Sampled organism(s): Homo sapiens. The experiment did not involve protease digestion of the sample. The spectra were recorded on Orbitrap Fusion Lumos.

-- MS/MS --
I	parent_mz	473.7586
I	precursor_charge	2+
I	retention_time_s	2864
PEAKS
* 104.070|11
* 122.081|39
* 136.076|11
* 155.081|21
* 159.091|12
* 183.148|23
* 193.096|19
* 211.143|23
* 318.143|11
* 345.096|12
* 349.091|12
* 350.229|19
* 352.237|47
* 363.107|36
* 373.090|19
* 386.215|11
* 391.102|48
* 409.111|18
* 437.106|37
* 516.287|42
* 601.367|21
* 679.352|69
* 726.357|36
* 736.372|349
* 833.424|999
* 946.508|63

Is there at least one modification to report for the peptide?
None to report.

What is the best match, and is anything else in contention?
LPGYGRNGL (confident)

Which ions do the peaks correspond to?
833.424 is y8 | 736.372 is y7 | 679.352 is y6 | 946.508 is prec | 516.287 is y5 | 211.143 is b2 | 183.148 is a2 | 155.081 is internal PG | 136.076 is immonium Y | 318.143 is internal PGY

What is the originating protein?
Actin-binding LIM protein 1 (ABLIM1, O14639), residues 656 to 664.

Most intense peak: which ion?
Assignment for m/z 833.424: y8, i.e. the last 8 residues (PGYGRNGL), charge 1+.

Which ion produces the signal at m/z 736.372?
m/z 736.372 is assigned as y7, that is, the last 7 residues (GYGRNGL), charge 1+.